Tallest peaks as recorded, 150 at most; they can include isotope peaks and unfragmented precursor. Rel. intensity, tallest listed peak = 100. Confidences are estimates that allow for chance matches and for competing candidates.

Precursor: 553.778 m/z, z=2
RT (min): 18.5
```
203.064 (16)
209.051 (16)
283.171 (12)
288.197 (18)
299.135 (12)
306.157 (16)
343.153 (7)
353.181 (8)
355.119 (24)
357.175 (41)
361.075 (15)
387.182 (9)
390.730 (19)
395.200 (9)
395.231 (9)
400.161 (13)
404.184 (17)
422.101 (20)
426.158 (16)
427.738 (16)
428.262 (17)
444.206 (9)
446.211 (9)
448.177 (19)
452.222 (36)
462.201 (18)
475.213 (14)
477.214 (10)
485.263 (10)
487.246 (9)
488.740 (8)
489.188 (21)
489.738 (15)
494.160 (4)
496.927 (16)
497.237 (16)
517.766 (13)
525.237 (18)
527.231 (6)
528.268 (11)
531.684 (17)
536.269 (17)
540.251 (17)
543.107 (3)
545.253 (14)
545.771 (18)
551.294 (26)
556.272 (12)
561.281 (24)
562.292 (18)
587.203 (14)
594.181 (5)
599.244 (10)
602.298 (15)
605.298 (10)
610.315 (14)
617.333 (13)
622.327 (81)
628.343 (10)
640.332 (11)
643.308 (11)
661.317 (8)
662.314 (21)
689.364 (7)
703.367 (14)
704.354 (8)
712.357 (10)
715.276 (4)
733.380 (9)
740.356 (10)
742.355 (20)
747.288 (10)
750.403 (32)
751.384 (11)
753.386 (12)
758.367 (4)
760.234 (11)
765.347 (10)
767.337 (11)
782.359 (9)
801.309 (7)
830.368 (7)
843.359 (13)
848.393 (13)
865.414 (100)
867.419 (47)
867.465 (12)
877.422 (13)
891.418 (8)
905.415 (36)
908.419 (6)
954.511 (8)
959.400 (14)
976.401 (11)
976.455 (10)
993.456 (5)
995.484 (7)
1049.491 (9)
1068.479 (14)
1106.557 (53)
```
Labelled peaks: 395.200 is y3 +YGR, 452.222 is y4 +G, 551.294 is y5 +V, 622.327 is y6 +A, 865.414 is y8 +DQ, 993.456 is y9 +Q, 497.237 is y9++, 357.175 is b3 +LQD, 556.272 is b5 +QA, 712.357 is b7 +VG, 605.298 is y6-NH3, 848.393 is y8-NH3, 976.455 is y9-NH3, 1106.557 is precursor
Putative peptide: LQDQAVGYGR
Confidence in the match: very strong
Mods: none; Molecular formula: C47H75N15O16; Intensity explained: 27%; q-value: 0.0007; Source protein: NADH-quinone oxidoreductase (nuoG, A0A0H3C8S6); Precursor neutral mass: 1105.541 Da; Peptide ends: one end was not made by the enzyme; Residues the ladder does not order: Y8-R10

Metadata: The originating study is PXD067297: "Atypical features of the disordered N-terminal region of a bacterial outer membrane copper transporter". The sample was obtained from Caulobacter vibrioides NA1000. The sample: strain: NA1000; medium: PYE. Protease for the digest: trypsin. Tandem mass spectra were obtained on timsTOF Pro.